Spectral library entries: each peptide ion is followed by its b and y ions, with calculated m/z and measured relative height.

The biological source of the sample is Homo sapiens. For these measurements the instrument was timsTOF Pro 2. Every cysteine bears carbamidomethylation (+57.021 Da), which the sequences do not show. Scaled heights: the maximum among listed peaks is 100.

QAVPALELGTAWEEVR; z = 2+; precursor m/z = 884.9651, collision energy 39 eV
299.171	20 b3
403.230	57 y3
718.352	45 y5
789.389	100 y6
947.458	49 y8
1060.542	23 y9
1189.585	9 y10
1470.759	10 y13

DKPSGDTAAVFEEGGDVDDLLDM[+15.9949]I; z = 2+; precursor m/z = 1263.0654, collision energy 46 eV
244.129	100 b2
394.164	31 y3
507.248	71 y4
600.262	12 b6
620.332	79 y5
701.310	49 b7
772.347	45 b8
843.384	64 b9
850.386	61 y7
942.453	61 b10
1089.521	35 b11
1121.503	95 y10
1178.525	30 y11
1307.567	54 y12
1347.606	45 b13

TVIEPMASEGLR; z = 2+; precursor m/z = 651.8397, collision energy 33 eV
314.207	48 b3
345.224	84 y3
443.250	63 b4
474.267	25 y4
561.299	32 y5
632.336	48 y6
671.343	22 b6
742.380	20 b7
763.377	21 y7
829.412	12 b8
860.429	100 y8
989.472	49 y9
1015.477	21 b10
1102.556	45 y10
1201.625	15 y11

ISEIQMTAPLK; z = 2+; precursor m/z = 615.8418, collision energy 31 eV
260.197	15 y2
330.166	44 b3
357.250	37 y3
428.287	22 y4
443.250	12 b4
529.334	17 y5
571.309	13 b5
660.375	45 y6
702.349	14 b6
788.433	64 y7
803.397	11 b7
874.434	14 b8
901.518	100 y8
971.487	13 b9
1030.560	52 y9
1084.571	8 b10
1117.592	22 y10

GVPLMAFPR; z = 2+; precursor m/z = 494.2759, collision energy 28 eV
272.172	11 y2
419.240	21 y3
490.277	32 y4
569.312	5 b6
621.318	100 y5
734.402	67 y6
831.455	37 y7
930.523	7 y8

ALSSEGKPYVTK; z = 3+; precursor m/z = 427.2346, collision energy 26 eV
248.160	35 y2
304.176	15 y5++
347.229	13 y3
396.734	7 y7++
504.772	33 y9++
510.292	15 y4
548.288	100 y10++
604.830	18 y11++
607.345	58 y5
735.440	22 y6
792.461	51 y7
921.504	16 y8
933.468	10 b9
1008.536	6 y9
1095.568	10 y10

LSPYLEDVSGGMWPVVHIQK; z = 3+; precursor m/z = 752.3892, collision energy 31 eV
410.756	100 y7++
503.795	76 y8++
525.314	48 y4
624.383	46 y5
669.853	81 y12++
723.451	70 y6
820.504	43 y7
841.422	80 y15++
897.964	67 y16++
979.496	63 y17++
1006.583	34 y8
1028.022	87 y18++